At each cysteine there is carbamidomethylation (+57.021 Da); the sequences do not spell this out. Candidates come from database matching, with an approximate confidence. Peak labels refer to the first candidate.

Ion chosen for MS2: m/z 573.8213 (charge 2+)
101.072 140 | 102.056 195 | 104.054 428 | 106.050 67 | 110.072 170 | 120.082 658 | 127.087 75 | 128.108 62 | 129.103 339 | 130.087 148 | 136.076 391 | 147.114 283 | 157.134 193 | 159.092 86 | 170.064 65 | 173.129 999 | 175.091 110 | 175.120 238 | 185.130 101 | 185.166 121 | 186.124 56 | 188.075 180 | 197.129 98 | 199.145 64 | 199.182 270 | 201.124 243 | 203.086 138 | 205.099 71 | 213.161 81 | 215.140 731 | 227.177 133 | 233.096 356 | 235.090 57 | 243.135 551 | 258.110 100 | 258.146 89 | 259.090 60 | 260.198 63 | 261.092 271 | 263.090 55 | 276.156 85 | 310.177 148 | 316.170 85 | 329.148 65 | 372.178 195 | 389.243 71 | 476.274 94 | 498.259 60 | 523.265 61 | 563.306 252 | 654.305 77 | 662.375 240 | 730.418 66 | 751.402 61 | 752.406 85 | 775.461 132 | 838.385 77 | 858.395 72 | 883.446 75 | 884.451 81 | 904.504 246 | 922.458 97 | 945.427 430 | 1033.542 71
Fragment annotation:
102.056,Imm-E
129.103,y(1)-H2O
130.087,y(1)-NH3
147.114,y(1)
215.140,a(2)
243.135,b(2)
258.146,y(2)-H2O
276.156,y(2)
372.178,b(3)
389.243,y(3)
476.274,y(4)
563.306,y(5)
662.375,y(6)
775.461,y(7)
904.504,y(8)
1033.542,y(9)
Likeliest peptide: LEEIVSSIEK (confidence 99%)
Formula: C50H87N11O19
Mass error: +8.8 ppm
Share of listed intensity explained: 32%
Backbone bonds with an ion: 9 of 9
Precursor neutral mass: 1145.628 Da

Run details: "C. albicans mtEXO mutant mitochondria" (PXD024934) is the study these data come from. The sample was taken from Candida albicans. Experimental condition: material: isolated mitochondria; extract: FASP trypsin digest. Proteins were proteolysed with trypsin. Instrument and fragmentation method: LTQ Orbitrap Elite, HCD.